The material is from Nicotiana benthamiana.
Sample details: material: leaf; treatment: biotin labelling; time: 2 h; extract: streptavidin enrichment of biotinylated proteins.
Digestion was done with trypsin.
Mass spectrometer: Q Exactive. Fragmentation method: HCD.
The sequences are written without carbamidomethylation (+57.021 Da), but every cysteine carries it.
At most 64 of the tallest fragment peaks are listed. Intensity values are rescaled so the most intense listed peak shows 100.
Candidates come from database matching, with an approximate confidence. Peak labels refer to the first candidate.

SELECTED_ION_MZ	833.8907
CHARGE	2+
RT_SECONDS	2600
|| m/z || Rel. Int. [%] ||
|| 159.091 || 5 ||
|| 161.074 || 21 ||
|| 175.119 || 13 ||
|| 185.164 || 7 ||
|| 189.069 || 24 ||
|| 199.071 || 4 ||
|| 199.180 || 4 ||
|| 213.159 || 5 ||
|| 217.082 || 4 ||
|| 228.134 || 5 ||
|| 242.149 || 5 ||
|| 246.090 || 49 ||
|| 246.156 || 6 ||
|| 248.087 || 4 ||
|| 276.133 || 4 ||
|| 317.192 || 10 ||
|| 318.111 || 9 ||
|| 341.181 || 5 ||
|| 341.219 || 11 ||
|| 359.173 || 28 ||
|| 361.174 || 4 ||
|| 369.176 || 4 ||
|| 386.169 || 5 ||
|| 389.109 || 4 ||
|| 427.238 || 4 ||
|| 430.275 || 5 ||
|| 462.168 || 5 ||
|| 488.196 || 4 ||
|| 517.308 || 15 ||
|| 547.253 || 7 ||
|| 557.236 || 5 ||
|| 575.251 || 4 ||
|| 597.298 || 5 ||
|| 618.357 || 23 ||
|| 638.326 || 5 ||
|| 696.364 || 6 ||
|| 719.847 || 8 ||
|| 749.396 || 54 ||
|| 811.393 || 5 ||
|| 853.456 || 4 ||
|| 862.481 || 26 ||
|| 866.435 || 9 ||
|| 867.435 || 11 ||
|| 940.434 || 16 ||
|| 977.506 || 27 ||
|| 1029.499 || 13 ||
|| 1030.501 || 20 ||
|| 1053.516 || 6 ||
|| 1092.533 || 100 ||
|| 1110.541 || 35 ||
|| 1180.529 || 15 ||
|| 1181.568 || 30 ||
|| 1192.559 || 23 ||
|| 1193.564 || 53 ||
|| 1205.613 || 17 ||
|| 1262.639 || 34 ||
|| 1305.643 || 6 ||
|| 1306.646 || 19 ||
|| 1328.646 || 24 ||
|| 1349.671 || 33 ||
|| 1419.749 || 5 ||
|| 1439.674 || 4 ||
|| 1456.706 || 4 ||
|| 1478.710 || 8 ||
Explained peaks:
175.119	y1
246.156	y2
317.192	y3
430.275	y4
517.308	y5
618.357	y6
749.396	y7
862.481	y8
977.506	y9
1092.533	y10
1205.613	y11
1262.639	y12
1349.671	y13
1478.710	y14
189.069	b2
318.111	b3
462.168	b5
575.251	b6
557.236	b6-H2O
161.074	a2
547.253	a6
199.071	ES-H2O internal
217.082	ES internal
Interpretation: GMESGIDDIMTSLAAR
Confidence: 99%
Modified residues: none; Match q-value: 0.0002; Measured neutral mass: 1665.767 Da; Order not shown by the fragments: G1-M2
Probable co-eluting peptide: MNLIYYDLYQATR/2 at m/z 832.41, with b2 246.090, b3 359.173, y5 638.326, y7 866.435, y8 1029.499, y9 1192.559, y10 1305.643